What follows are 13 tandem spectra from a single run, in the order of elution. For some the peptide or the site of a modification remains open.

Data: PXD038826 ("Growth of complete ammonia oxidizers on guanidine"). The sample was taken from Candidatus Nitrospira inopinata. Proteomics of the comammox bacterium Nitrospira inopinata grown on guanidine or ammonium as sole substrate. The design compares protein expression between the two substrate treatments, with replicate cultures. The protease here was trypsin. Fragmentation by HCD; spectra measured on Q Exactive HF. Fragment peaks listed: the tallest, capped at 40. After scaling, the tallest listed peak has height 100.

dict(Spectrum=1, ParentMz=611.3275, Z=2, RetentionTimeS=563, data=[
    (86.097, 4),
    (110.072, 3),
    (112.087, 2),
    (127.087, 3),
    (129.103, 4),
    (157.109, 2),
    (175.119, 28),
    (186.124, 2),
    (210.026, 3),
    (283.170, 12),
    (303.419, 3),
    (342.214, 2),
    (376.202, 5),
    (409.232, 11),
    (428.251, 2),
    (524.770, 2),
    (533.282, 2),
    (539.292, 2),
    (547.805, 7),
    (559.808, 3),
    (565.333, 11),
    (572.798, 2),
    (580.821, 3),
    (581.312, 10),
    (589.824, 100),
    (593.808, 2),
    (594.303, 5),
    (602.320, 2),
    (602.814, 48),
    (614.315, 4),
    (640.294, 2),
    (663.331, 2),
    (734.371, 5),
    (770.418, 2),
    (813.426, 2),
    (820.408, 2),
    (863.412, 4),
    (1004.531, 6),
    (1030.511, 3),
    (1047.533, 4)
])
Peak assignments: 175.12 = y1; 409.23 = y3; 565.33 = y4; 376.20 = y6++; 533.28 = y9++; 342.21 = b3; 813.43 = b7; 1047.53 = b9; 157.11 = y1-H2O; 663.33 = y5-NH3; 734.37 = y6-NH3; 863.41 = y7-NH3; 524.77 = y9-NH3++; 640.29 = b6-NH3; 1030.51 = b9-NH3; 129.10 = a1; 186.12 = a2; 602.32 = precursor-H2O++; 602.81 = precursor-NH3++; 86.10 = imm(L/I); 110.07 = imm(H); 112.09 = imm(R-NH3)
Sequences that fit: {"(carb)-LGKEADRPHR": "fair", "LGK(carb)EADRPHR": "speculative"}

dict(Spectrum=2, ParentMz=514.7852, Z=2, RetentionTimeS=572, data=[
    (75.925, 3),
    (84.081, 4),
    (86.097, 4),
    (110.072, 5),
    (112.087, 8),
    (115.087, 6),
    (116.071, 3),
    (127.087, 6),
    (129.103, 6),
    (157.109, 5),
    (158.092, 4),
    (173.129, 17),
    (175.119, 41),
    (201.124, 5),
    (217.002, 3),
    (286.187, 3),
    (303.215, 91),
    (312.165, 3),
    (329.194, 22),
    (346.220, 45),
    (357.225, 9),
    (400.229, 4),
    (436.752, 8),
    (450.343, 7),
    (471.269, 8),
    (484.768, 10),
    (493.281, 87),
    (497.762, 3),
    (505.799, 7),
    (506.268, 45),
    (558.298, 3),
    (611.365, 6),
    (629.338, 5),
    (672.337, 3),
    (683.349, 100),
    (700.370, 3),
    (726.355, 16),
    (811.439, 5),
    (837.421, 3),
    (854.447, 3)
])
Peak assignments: 175.12 = y1; 346.22 = y2; 558.30 = y4; 672.34 = y5; 201.12 = b2; 357.23 = b3; 471.27 = b4; 683.35 = b6; 854.45 = b7; 157.11 = y1-H2O; 158.09 = y1-NH3; 329.19 = y2-NH3; 837.42 = b7-NH3; 173.13 = a2; 506.27 = precursor-NH3++; 86.10 = imm(L/I); 112.09 = imm(R-NH3)
Sequences that fit: {"SLRNPDK(carb)R": "good"}
Molecular formula: C41H73N17O14
Theoretical neutral mass: 1027.5523 Da
Error: +3.5 ppm

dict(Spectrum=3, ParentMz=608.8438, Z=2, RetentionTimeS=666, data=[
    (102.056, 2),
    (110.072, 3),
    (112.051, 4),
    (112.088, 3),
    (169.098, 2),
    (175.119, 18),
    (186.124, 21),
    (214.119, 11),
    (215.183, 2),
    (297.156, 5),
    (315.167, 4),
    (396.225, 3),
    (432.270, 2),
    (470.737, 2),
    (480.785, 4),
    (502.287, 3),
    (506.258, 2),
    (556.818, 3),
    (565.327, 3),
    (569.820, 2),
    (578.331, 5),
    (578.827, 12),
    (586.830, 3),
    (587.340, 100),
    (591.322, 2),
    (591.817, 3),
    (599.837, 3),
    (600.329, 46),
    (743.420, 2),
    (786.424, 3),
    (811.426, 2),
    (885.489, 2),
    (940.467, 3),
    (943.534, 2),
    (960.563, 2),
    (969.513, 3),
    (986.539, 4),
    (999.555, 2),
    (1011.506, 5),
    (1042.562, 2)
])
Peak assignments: 175.12 = y1; 432.27 = y3; 502.29 = y8++; 214.12 = b2; 315.17 = b3; 1042.56 = b9; 786.42 = y6-NH3; 885.49 = y7-NH3; 986.54 = y8-NH3; 297.16 = b3-H2O; 396.23 = b4-H2O; 186.12 = a2; 599.84 = precursor-H2O++; 600.33 = precursor-NH3++; 102.06 = imm(E); 112.09 = imm(R-NH3)
Sequences that fit: {"NVTVAK(carb)ETRR": "speculative"}

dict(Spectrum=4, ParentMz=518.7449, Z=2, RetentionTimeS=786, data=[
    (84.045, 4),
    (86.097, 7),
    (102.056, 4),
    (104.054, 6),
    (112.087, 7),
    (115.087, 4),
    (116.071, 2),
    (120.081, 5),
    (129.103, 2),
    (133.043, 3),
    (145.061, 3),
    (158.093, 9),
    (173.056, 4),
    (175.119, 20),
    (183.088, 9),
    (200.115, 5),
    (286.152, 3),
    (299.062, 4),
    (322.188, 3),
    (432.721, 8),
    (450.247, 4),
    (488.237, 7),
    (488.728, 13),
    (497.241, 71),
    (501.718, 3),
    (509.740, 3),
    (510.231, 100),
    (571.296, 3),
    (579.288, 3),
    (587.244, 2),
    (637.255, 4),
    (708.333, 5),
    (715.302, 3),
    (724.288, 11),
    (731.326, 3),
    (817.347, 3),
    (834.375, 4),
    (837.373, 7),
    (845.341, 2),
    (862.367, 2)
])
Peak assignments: 175.12 = y1; 637.26 = y5; 724.29 = y6; 837.37 = y7; 200.12 = b1; 571.30 = b5; 286.15 = b5++; 731.33 = b6; 862.37 = b7; 158.09 = y1-NH3; 845.34 = b7-NH3; 834.38 = a7; 509.74 = precursor-H2O++; 510.23 = precursor-NH3++; 145.06 = internal-SG; 86.10 = imm(L/I); 104.05 = imm(M); 112.09 = imm(R-NH3); 133.04 = imm(C(cam))
Sequences that fit: {"(carb)-RISGNC(cam)MR": "good"}
Molecular formula: C38H69N17O13S2
Theoretical neutral mass: 1035.4702 Da
Error: +4.8 ppm

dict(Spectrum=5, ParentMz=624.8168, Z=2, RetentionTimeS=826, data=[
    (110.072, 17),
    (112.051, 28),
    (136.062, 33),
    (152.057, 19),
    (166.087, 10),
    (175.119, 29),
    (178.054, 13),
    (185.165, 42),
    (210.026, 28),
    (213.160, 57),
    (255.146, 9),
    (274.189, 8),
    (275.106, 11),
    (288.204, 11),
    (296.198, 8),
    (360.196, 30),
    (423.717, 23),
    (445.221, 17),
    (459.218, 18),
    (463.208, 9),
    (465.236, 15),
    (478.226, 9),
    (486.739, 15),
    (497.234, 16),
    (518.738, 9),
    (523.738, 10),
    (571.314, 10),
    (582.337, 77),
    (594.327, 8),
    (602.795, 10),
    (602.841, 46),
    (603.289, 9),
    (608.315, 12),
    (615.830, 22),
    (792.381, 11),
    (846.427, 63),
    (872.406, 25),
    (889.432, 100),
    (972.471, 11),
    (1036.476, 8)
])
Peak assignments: 175.12 = y1; 463.21 = y3; 792.38 = y6; 889.43 = y7; 445.22 = y7++; 1036.48 = y8; 518.74 = y8++; 213.16 = b2; 360.20 = b3; 872.41 = y7-NH3; 972.47 = y8-CH4SO; 486.74 = y8-CH4SO++; 296.20 = b3-CH4SO; 185.17 = a2
Sequences that fit: {"LVM(ox)PGTK(carb)QC(cam)R": "good"}
Molecular formula: C50H89N17O16S2
Theoretical neutral mass: 1247.6115 Da
Error: +6.1 ppm

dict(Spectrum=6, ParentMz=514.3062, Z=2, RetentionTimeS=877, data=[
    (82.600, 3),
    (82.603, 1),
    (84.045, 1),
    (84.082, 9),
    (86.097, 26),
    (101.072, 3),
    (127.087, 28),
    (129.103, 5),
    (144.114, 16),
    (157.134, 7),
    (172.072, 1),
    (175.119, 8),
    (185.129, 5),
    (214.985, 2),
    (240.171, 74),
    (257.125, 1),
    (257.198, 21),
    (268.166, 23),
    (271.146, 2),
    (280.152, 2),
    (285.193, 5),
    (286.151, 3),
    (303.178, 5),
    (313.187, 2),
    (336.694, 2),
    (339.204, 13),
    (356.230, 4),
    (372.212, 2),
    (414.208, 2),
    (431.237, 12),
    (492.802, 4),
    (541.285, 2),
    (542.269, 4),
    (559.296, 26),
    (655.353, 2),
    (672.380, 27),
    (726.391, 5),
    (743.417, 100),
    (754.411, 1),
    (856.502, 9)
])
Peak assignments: 175.12 = y1; 303.18 = y2; 431.24 = y3; 559.30 = y4; 280.15 = y4++; 672.38 = y5; 336.69 = y5++; 743.42 = y6; 372.21 = y6++; 856.50 = y7; 285.19 = b2; 356.23 = b3; 286.15 = y2-NH3; 414.21 = y3-NH3; 541.29 = y4-H2O; 542.27 = y4-NH3; 655.35 = y5-NH3; 726.39 = y6-NH3; 268.17 = b2-NH3; 339.20 = b3-NH3; 144.11 = a1; 257.20 = a2; 157.13 = internal-IA-CO; 185.13 = internal-IA; 257.13 = internal-QQ; 313.19 = internal-ALQ; 84.05 = imm(Q-NH3); 86.10 = imm(L/I); 101.07 = imm(Q)
Sequences that fit: {"K(carb)IALQQQR": "fair", "(carb)-KIALQQQR": "speculative"}

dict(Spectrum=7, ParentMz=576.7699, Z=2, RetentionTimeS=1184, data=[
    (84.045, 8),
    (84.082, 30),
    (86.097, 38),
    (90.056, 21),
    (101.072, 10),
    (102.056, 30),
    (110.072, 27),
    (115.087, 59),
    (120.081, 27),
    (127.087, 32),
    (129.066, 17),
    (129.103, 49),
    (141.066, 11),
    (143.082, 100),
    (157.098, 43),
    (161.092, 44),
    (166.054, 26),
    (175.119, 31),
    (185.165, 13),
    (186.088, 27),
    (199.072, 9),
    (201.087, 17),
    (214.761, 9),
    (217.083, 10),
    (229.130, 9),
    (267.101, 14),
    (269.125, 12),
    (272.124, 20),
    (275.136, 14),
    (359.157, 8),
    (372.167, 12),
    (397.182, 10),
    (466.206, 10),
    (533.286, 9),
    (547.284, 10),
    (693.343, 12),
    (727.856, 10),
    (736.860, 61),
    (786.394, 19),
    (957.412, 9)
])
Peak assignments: 90.06 = y1; 161.09 = y2; 275.14 = y4; 143.08 = b2; 272.12 = b3; 359.16 = b4; 115.09 = a2; 186.09 = internal-GGA; 84.05 = imm(E-H2O); 102.06 = imm(E); 120.08 = imm(F)
Sequences that fit: {"AAESGFSGK(carb)GGAA": "good"}
Molecular formula: C47H73N15O19
Theoretical neutral mass: 1151.5207 Da
Error: +3.9 ppm

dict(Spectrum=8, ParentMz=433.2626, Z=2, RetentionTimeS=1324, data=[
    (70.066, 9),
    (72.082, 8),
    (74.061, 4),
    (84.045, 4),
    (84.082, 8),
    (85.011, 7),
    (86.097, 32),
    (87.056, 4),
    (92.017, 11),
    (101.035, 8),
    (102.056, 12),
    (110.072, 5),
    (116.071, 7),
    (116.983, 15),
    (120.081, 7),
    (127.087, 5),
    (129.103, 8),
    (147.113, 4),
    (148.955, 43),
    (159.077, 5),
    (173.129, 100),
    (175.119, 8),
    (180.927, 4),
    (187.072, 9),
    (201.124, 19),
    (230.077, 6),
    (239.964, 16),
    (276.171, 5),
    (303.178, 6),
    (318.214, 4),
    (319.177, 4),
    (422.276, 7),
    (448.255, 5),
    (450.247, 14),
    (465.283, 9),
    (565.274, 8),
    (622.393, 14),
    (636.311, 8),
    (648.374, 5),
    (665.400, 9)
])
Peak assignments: 147.11 = y1; 318.21 = y2; 465.28 = y3; 665.40 = y5; 201.12 = b2; 129.10 = y1-H2O; 448.26 = y3-NH3; 648.37 = y5-NH3; 173.13 = a2; 319.18 = internal-FK(carb); 72.08 = imm(V); 74.06 = imm(T); 84.08 = imm(K-NH3); 86.10 = imm(L/I); 120.08 = imm(F)
Sequences that fit: {"SITVFK(carb)K": "tentative"}

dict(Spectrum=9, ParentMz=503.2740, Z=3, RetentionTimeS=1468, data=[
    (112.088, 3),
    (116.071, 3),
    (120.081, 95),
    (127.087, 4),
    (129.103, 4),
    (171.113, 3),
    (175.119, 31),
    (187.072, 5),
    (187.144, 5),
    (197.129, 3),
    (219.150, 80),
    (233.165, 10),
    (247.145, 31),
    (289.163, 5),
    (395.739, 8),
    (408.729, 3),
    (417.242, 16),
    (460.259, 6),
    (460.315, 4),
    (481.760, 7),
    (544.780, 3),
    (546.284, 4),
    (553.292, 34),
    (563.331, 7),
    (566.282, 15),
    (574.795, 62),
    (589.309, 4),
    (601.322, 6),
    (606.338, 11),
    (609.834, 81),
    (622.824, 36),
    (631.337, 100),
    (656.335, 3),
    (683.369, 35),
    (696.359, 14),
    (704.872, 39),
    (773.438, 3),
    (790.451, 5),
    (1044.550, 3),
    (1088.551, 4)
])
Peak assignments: no ion series assigned
Sequences that fit: no confident match

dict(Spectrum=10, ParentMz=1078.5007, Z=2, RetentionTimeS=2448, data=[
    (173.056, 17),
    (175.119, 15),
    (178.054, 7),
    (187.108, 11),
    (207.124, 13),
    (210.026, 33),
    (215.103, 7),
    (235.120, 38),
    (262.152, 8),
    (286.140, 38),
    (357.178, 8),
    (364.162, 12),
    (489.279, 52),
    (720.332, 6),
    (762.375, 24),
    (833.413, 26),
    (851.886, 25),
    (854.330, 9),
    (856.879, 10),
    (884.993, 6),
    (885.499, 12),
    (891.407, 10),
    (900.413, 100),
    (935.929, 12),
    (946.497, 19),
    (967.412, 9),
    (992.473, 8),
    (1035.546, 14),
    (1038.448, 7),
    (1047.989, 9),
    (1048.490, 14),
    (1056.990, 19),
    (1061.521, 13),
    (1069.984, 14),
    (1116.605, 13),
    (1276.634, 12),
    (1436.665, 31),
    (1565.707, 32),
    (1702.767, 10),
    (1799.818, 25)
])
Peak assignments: 175.12 = y1; 262.15 = y2; 489.28 = y5; 762.38 = y8; 833.41 = y9; 946.50 = y10; 1116.61 = y12; 1276.63 = y13; 1436.67 = y14; 1565.71 = y15; 1702.77 = y16; 851.89 = y16++; 1799.82 = y17; 900.41 = y17++; 935.93 = y18++; 992.47 = y19++; 173.06 = b1; 286.14 = b2; 357.18 = b3; 720.33 = b6; 891.41 = y17-H2O++; 1069.98 = precursor-NH3++; 187.11 = internal-VS; 207.12 = internal-PH-CO; 235.12 = internal-PH; 364.16 = internal-PHE
Sequences that fit: {"(carb)-ELAPHEC(cam)C(cam)GLLAGTDGAVSR": "good"}
Molecular formula: C87H142N28O32S2
Theoretical neutral mass: 2154.9786 Da
Error: +3.8 ppm

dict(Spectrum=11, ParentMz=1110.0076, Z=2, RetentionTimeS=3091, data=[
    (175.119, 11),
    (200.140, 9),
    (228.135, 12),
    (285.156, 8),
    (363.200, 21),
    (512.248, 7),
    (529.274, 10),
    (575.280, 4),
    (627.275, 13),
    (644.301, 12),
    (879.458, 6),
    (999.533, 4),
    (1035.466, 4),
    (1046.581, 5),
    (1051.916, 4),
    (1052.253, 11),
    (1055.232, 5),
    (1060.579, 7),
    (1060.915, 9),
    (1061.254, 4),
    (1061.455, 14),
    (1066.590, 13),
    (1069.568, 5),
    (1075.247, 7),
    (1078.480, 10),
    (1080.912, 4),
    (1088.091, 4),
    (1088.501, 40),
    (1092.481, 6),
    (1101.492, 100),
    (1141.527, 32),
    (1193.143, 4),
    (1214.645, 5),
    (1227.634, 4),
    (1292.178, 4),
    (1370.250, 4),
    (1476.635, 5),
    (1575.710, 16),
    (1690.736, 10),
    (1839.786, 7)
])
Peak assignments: 175.12 = y1; 363.20 = y3; 575.28 = y5; 1141.53 = y11; 1476.64 = y14; 1575.71 = y15; 1690.74 = y16; 529.27 = b4; 644.30 = b5; 1078.48 = b9; 512.25 = b4-NH3; 627.28 = b5-NH3; 1061.46 = b9-NH3; 1839.79 = b17-NH3; 1101.49 = precursor-NH3++
Sequences that fit: {"(carb)-RLTDDVGYDGGAFFSPDSTR": "speculative"}

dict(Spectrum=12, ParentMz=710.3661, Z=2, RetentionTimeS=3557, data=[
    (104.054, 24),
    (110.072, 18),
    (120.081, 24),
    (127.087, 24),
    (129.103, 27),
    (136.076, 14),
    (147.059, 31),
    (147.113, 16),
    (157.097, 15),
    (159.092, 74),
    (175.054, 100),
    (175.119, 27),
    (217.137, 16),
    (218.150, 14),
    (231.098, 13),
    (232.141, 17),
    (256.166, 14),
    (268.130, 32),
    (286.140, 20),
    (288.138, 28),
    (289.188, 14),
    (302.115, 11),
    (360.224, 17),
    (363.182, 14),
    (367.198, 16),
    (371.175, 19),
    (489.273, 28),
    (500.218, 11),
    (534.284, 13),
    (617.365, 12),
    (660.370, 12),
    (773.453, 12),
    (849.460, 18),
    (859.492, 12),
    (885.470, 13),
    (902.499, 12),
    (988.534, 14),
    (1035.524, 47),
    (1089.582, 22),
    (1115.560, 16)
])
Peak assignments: 175.12 = y1; 849.46 = y7; 1035.52 = y9; 286.14 = b3; 268.13 = b3-H2O; 367.20 = b4-H2O; 120.08 = imm(F)
Sequences that fit: {"(fo)-LGSVGEFNVSLNR": "speculative"}

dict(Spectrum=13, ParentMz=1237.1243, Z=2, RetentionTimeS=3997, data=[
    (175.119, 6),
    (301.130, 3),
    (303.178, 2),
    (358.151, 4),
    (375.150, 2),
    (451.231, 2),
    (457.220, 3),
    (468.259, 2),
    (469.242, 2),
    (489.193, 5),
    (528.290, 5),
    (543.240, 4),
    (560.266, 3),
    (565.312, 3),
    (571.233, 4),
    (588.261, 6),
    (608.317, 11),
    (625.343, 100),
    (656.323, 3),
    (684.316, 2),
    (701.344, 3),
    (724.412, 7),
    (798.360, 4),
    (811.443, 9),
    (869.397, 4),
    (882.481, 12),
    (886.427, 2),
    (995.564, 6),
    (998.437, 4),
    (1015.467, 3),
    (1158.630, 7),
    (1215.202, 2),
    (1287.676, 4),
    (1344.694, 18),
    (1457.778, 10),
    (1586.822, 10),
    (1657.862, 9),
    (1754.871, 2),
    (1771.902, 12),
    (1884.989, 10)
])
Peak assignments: 175.12 = y1; 303.18 = y2; 528.29 = y4; 625.34 = y5; 724.41 = y6; 811.44 = y7; 882.48 = y8; 995.56 = y9; 1158.63 = y10; 1287.68 = y11; 1344.69 = y12; 1457.78 = y13; 1586.82 = y14; 1657.86 = y15; 1771.90 = y16; 1884.99 = y17; 375.15 = b3; 489.19 = b4; 588.26 = b5; 701.34 = b6; 886.43 = b8; 1015.47 = b9; 608.32 = y5-NH3; 1754.87 = y16-NH3; 571.23 = b5-NH3; 684.32 = b6-NH3; 798.36 = b7-NH3; 869.40 = b8-NH3; 998.44 = b9-NH3; 560.27 = a5; 301.13 = internal-WN; 358.15 = internal-GWN; 451.23 = internal-PPQQ; 457.22 = internal-GWNV
Sequences that fit: {"MGWNVLNAELGEYIASVPPQQR as its M+1 isotope": "firm"}
Molecular formula: C110H170N30O33S
Theoretical neutral mass: 2471.2267 Da